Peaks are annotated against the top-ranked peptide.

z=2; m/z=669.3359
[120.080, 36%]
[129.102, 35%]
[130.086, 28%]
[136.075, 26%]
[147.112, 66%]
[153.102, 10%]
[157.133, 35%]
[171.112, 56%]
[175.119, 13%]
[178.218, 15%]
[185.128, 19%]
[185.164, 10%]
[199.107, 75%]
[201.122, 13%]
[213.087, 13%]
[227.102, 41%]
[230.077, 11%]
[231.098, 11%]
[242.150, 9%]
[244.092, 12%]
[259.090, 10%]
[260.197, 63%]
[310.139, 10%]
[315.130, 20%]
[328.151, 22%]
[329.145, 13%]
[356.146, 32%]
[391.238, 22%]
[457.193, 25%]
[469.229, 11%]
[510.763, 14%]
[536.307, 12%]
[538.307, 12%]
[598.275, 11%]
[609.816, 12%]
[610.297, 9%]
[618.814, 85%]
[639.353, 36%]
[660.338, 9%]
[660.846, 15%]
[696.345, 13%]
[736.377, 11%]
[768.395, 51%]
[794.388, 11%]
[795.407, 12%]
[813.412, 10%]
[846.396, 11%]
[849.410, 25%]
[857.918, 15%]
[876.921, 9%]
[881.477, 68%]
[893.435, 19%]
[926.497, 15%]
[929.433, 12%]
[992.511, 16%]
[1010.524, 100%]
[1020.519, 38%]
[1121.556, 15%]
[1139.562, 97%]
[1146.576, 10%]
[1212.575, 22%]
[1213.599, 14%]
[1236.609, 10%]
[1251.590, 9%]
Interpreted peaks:
mz,ion
147.112,y1+ +K
260.197,y2+ +L
391.238,y3+ +M
538.307,y4+ +F
639.353,y5+ +T
768.395,y6+ +E
881.477,y7+ +L
1010.524,y8+ +E
1139.562,y9+ +E
1236.609,y10+ +P
618.814,y10++
199.107,b2+ +TP
328.151,b3+ +E
457.193,b4+ +E
129.102,y1-H2O+
130.086,y1-NH3+
992.511,y8-H2O+
1121.556,y9-H2O+
609.816,y10-H2O++
610.297,y10-NH3++
310.139,b3-H2O+
929.433,b8-H2O+
171.112,a2+
660.338,prec-H2O++
213.087,int(ET-H2O)
227.102,int(PE)
231.098,int(ET)
259.090,int(EE)
356.146,int(PEE)
469.229,int(PEEL)
598.275,int(PEELE)
120.080,F immonium
Best candidate: TPEELETFMLK
Chance of being right: 99%
Theoretical neutral mass: 1336.6585 Da
Precursor mass error: -0.9 ppm
Cleavages seen: 10 of 10
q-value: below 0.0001
Source protein: Proton-coupled zinc antiporter SLC30A9, mitochondrial (SLC30A9, Q6PML9)
Order taken from the database: none

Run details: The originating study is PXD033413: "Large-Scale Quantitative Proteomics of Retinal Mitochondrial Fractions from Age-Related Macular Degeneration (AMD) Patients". Organism of origin: Homo sapiens. Sample conditions: material: retinal pigment epithelium, organelle-enriched fraction; clinical group: no AMD (Minnesota Grading System stage 1). The protease here was trypsin. Instrument = Orbitrap Fusion Lumos.